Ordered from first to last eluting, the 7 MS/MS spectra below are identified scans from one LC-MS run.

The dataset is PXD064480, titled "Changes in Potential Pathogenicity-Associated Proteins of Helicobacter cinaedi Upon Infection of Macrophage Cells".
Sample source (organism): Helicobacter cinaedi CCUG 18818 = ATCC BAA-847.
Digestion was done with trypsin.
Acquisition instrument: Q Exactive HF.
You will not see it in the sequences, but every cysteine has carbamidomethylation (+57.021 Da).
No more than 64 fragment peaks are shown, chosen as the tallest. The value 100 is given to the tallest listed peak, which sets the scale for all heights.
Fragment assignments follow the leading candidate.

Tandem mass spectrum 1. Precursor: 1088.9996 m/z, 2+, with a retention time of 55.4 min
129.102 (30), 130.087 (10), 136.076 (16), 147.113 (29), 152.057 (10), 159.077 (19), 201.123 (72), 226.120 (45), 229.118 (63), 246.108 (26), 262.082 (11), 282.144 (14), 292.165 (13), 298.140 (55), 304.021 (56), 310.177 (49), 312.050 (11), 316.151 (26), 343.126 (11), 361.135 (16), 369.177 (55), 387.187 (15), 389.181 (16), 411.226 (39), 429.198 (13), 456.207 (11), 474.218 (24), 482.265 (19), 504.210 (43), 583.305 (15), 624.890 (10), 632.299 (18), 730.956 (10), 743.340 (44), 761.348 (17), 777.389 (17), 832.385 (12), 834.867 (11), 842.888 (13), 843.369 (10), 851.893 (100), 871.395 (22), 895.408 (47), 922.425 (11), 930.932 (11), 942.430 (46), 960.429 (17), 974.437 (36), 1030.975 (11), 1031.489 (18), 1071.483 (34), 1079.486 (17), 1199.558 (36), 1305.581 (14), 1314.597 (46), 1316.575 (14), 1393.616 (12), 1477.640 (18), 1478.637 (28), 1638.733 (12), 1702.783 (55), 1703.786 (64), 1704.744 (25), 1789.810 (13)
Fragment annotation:
147.113  y1 +K
310.177  y2 +Y
411.226  y3 +T
482.265  y4 +A
583.305  y5 +T
743.340  y6 +C
871.395  y7 +Q
942.430  y8 +A
1071.483  y9 +E
1199.558  y10 +K
1314.597  y11 +D
1477.640  y12 +Y
1702.783  y14 +PQ
851.893  y14++
1789.810  y15 +S
895.408  y15++
930.932  y16++ +A
974.437  y17++ +S
1030.975  y18++ +I
229.118  b2 +DI
316.151  b3 +S
387.187  b4 +A
474.218  b5 +S
1305.581  b12
129.102  y1-H2O
130.087  y1-NH3
292.165  y2-H2O
842.888  y14-H2O++
843.369  y14-NH3++
922.425  y16-NH3++
298.140  b3-H2O
369.177  b4-H2O
456.207  b5-H2O
201.123  a2
1079.486  precursor-H2O++
159.077  int. SA
226.120  int. PQ
246.108  int. SAS
389.181  int. PQY
504.210  int. PQYD
632.299  int. PQYDK
761.348  int. PQYDKE
136.076  immonium Y
1478.637  y12 iso1
1703.786  y14 iso1
Suggested sequence: DISASPQYDKEAQCTATYK via the M+1 peak
Confidence: 0.99
Could also be: n/a

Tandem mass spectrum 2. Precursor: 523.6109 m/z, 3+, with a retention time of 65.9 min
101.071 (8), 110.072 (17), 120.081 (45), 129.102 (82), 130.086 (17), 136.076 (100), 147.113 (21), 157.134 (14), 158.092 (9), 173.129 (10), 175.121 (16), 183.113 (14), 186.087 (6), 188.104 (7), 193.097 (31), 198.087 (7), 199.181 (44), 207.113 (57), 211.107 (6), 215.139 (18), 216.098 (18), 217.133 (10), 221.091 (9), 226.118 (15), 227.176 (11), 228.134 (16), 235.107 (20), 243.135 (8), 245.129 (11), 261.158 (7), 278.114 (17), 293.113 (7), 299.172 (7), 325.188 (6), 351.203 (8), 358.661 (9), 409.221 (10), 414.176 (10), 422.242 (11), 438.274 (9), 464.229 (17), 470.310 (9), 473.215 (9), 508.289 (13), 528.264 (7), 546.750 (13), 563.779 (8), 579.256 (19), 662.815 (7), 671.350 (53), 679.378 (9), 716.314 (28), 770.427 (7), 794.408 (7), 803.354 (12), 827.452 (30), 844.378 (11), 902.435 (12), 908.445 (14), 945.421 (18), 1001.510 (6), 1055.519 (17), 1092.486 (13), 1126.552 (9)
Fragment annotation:
147.113  y1 +K
351.203  y3 +GF
422.242  y4 +A
679.378  y6 +KE
794.408  y7 +D
908.445  y8 +N
1055.519  y9 +F
528.264  y9++
1126.552  y10 +A
563.779  y10++
227.176  b2 +IL
129.102  y1-H2O
130.086  y1-NH3
662.815  y12-NH3++
199.181  a2
120.081  immonium F
Suggested sequence: ILNTAFNDKEAGFK via the M+1 peak
Confidence: 0.99
Could also be: n/a

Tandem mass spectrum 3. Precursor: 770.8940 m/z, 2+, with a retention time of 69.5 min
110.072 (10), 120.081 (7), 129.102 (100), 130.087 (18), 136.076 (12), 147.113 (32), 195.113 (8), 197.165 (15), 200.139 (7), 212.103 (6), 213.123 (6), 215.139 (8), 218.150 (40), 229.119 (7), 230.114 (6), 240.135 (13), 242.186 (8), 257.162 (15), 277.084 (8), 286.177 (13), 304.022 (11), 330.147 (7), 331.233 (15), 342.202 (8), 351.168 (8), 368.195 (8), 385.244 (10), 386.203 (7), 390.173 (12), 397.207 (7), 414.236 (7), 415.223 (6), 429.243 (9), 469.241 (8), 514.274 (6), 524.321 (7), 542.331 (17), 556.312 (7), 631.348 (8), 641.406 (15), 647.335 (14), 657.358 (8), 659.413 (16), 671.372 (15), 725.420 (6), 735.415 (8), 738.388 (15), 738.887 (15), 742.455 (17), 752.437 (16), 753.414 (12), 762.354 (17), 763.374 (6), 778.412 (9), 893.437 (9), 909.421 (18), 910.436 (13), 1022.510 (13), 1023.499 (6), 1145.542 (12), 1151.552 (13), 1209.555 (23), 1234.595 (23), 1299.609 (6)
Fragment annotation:
147.113  y1 +K
218.150  y2 +A
331.233  y3 +I
647.335  y6 +NSD
762.354  y7 +D
909.421  y8 +F
1022.510  y9 +L
1151.552  y10 +E
242.186  b2 +KI
631.348  b5 +M[Oxidation]EL
778.412  b6 +F
893.437  b7 +D
1209.555  b10 +NSD
129.102  y1-H2O
130.087  y1-NH3
200.139  y2-H2O
1234.595  y11-CH4SO
1145.542  b10-CH4SO
738.388  precursor-CH4SO++
120.081  immonium F
738.887  precursor-CH4SO++ iso1
Suggested sequence: KIM[Oxidation]ELFDNSDIAK via the M+1 peak
Confidence: 0.99
Could also be: n/a

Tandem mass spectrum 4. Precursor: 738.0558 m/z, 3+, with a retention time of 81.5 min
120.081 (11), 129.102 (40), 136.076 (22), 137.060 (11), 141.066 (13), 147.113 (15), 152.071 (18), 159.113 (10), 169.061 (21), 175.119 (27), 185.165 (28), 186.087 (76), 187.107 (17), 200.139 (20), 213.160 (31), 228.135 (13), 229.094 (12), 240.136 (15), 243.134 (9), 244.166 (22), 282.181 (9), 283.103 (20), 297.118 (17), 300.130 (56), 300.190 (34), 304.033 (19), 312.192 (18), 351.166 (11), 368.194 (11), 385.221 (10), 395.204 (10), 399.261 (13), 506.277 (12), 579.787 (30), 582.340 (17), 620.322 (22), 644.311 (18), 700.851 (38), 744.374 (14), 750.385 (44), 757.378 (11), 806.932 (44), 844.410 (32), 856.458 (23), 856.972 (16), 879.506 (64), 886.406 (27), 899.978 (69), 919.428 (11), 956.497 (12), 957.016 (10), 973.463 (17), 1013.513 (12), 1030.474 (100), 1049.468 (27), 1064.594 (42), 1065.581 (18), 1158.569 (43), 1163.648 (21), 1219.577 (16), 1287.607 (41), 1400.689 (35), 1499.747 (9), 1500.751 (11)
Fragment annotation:
175.119  y1 +R
506.277  y4 +MSI
620.322  y5 +N
757.378  y6 +H
844.410  y7 +S
1030.474  y9 +GE
1158.569  y10 +K
579.787  y10++
1287.607  y11 +E
644.311  y11++
1400.689  y12 +L
700.851  y12++
750.385  y13++ +V
806.932  y14++ +L
856.458  y15++ +V
899.978  y16++ +S
186.087  b2 +AN
300.130  b3 +N
169.061  b2-NH3
283.103  b3-NH3
395.204  b4-H2O
582.340  b11-H2O++
159.113  int. SV-CO
185.165  int. VL-CO
187.107  int. SV
200.139  int. NL-CO
213.160  int. VL
228.135  int. NL
229.094  int. NN
243.134  int. LE
282.181  int. LSV-H2O
300.190  int. LSV
399.261  int. SVLV
Suggested sequence: ANNLSVLVLEKGESHNMSIR via the M+1 peak
Confidence: 0.99
Could also be: n/a

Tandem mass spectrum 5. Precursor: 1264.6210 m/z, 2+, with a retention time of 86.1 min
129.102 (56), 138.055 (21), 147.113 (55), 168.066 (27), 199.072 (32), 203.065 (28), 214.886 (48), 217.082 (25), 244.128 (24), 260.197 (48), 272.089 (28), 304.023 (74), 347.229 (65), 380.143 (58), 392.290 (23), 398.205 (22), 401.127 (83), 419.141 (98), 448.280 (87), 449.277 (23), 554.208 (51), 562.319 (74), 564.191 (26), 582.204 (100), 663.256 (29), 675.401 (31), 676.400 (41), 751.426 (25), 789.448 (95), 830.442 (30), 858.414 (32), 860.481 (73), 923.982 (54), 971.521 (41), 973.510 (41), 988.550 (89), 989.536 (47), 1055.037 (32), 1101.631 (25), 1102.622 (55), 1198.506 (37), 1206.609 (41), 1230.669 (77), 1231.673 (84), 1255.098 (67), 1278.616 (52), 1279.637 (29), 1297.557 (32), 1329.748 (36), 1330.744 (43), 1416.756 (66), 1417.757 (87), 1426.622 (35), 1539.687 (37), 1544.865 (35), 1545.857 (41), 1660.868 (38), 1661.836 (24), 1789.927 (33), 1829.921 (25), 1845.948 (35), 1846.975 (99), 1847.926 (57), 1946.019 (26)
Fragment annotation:
147.113  y1 +K
260.197  y2 +I
347.229  y3 +S
448.280  y4 +T
562.319  y5 +N
675.401  y6 +L
789.448  y7 +N
860.481  y8 +A
988.550  y9 +Q
1101.631  y10 +I
1230.669  y11 +E
1329.748  y12 +V
1416.756  y13 +S
1544.865  y14 +K
830.442  y15++ +D
1845.948  y17 +GE
203.065  b2 +DS
419.141  b4 +SE
582.204  b5 +Y
129.102  y1-H2O
971.521  y9-NH3
272.089  b3-H2O
401.127  b4-H2O
564.191  b5-H2O
663.256  b6-H2O
554.208  a5
1255.098  precursor-NH3++
199.072  int. SE-H2O
217.082  int. SE
244.128  int. DK
380.143  int. SEY
676.400  y6 iso1
1231.673  y11 iso1
1330.744  y12 iso1
1417.757  y13 iso1
1545.857  y14 iso1
Suggested sequence: DSSEYVGEDKSVEIQANLNTSIK via the M+2 peak
Confidence: 0.95
Could also be: n/a

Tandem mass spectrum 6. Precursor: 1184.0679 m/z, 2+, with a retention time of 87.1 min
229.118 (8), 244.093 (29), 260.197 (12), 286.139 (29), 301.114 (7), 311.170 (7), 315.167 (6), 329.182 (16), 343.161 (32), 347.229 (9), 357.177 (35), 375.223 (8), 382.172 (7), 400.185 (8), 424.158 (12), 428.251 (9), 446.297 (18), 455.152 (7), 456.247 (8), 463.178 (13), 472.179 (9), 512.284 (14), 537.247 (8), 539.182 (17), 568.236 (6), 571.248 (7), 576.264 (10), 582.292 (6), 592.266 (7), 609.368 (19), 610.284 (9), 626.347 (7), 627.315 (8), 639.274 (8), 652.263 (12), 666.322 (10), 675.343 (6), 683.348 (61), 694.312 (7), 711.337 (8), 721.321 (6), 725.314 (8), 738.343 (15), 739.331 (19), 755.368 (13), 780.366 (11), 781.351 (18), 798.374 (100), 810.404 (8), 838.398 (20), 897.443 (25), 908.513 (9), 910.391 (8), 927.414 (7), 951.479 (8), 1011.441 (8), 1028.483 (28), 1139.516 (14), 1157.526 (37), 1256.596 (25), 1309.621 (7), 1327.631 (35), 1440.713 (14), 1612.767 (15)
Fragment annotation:
260.197  y2 +LK
375.223  y3 +D
512.284  y4 +H
683.348  y6 +GN
798.374  y7 +N[Deamidated]
897.443  y8 +V
1028.483  y9 +M
1157.526  y10 +E
1256.596  y11 +V
1327.631  y12 +A
1440.713  y13 +I
1612.767  y15 +GD
229.118  b2 +ID
286.139  b3 +G
357.177  b4 +A
456.247  b5 +V
627.315  b7 +GN
755.368  b8 +Q
927.414  b10 +GD
666.322  y6-NH3
780.366  y7-H2O
781.351  y7-NH3
1139.516  y10-H2O
1309.621  y12-H2O
610.284  b7-NH3
738.343  b8-NH3
910.391  b10-NH3
329.182  a4
428.251  a5
244.093  int. DGA
301.114  int. QGD
343.161  int. DGAV
424.158  int. N[Deamidated]GNH
Suggested sequence: IDGAVGNQGDIAVEMVN[Deamidated]GNHDLK
Confidence: 0.99
Could also be: n/a

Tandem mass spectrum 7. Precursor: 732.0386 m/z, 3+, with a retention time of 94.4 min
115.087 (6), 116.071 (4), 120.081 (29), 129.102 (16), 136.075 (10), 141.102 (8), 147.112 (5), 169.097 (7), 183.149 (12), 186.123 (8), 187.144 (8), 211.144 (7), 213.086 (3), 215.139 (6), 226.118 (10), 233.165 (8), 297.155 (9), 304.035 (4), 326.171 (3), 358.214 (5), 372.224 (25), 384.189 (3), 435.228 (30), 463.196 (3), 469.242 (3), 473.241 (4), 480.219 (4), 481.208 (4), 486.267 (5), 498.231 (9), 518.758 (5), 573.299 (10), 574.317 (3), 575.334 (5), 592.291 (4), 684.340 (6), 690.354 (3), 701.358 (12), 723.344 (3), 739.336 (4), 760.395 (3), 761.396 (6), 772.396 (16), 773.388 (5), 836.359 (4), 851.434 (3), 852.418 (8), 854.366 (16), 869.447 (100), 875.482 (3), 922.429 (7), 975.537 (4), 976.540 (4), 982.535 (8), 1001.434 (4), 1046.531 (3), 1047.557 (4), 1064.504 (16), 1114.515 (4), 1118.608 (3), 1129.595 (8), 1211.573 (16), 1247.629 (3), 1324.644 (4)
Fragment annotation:
147.112  y1 +K
372.224  y3 +PQ
486.267  y4 +N
573.299  y5 +S
701.358  y6 +Q
772.396  y7 +A
869.447  y8 +P
435.228  y8++
982.535  y9 +I
1129.595  y10 +F
186.123  b2 +GK
739.336  b7
854.366  b8 +D
1064.504  b10 +PI
1211.573  b11 +F
129.102  y1-H2O
469.242  y4-NH3
851.434  y8-H2O
852.418  y8-NH3
169.097  b2-NH3
297.155  b3-H2O
836.359  b8-H2O
183.149  int. PI-CO
211.144  int. PI
213.086  int. DP
226.118  int. PQ
326.171  int. DPI
358.214  int. PIF
384.189  int. PAQS
473.241  int. DPIF
498.231  int. PAQSN
120.081  immonium F
136.075  immonium Y
Suggested sequence: GKEGFGYDPIFIPAQSNPQK via the M+1 peak
Confidence: 0.99
Could also be: n/a